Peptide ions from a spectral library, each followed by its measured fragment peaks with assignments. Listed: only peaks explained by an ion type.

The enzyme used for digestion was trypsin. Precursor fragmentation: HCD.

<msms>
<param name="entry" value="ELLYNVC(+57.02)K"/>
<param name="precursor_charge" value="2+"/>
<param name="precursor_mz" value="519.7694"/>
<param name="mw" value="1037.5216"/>
<x>129.102 130.087 136.076 147.113 215.139 225.124 243.135 278.115 307.144 391.199 406.213 683.320 796.401</x>
<intensity>51 31 100 49 100 13 27 17 73 15 20 80 48</intensity>
<label>"y1-H2O" "y1-NH3" "imm Y" "y1" "a2" "b2-H2O" "b2" "internal YN" "y2" "internal LYN" "y3" "y5" "y6"</label>
</msms>
Assignment confidence: 0.99

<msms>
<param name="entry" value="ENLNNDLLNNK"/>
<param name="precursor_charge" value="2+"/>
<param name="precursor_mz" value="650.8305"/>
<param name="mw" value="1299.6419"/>
<x>147.113 226.083 244.093 261.155 375.201 830.432 927.464 944.479 1057.567</x>
<intensity>100 66 92 36 63 33 35 53 32</intensity>
<label>"y1" "b2-H2O" "b2" "y2" "y3" "y7" "y8-NH3" "y8" "y9"</label>
</msms>
Assignment confidence: 0.98